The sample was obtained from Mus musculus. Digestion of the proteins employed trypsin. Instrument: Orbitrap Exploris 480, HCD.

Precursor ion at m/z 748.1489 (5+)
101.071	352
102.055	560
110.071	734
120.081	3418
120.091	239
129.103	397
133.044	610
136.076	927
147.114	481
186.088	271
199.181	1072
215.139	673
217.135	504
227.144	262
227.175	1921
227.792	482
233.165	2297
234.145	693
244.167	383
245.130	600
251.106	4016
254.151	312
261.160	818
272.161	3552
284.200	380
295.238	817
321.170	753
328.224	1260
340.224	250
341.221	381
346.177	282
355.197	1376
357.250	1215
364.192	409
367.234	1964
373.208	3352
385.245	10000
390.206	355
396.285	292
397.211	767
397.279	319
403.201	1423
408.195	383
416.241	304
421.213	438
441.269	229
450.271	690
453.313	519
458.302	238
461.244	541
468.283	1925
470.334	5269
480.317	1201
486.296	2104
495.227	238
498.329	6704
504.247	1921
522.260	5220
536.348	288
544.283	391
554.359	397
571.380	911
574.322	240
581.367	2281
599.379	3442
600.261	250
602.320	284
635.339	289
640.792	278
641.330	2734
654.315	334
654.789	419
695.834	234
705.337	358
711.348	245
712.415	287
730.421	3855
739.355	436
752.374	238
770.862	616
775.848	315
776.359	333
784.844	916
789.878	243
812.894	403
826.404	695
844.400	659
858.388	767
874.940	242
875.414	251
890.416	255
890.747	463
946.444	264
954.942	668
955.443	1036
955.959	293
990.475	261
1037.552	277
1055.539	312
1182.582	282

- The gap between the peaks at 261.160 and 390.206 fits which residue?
  Subtraction gives 129.046, which matches the residue mass of glutamate (E) (129.043).

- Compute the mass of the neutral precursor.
  A neutral mass of 3735.708 Da follows from (m/z − 1.00728) × 5.

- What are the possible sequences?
  FIEALGHTWHDTC[Carbamidomethyl]FIC[Carbamidomethyl]AVC[Carbamidomethyl]HVNLEGQPFYSK
Assignment confidence: near certain, 99%

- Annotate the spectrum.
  {"imm Q": 101.071, "imm E": 102.055, "imm H": 110.071, "imm F": 120.081, "y1-H2O": 129.103, "imm C(cam)": 133.044, "imm Y": 136.076, "y1": 147.114, "a2": 233.165, "y2": 234.145, "b2": 261.160, "y5++": 321.170, "b3": 390.206, "y3": 397.211, "int. PFY": 408.195, "b4": 461.244, "int. PFYS": 495.227, "y4": 544.283, "b5": 574.322, "y5": 641.330, "b11++": 654.315, "b12-H2O++": 695.834, "y6-NH3": 752.374, "b13-H2O++": 775.848, "b13++": 784.844, "y13++": 789.878, "y7": 826.404, "b14++": 858.388, "y15++": 874.940, "b22+++": 890.416, "b22+++ 13C": 890.747, "y16-NH3++": 946.444, "y16++": 954.942, "y8": 955.443, "b9": 1055.539, "y10": 1182.582}

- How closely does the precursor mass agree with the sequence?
  By calculation the m/z is 748.1485, which means an error of +0.5 ppm.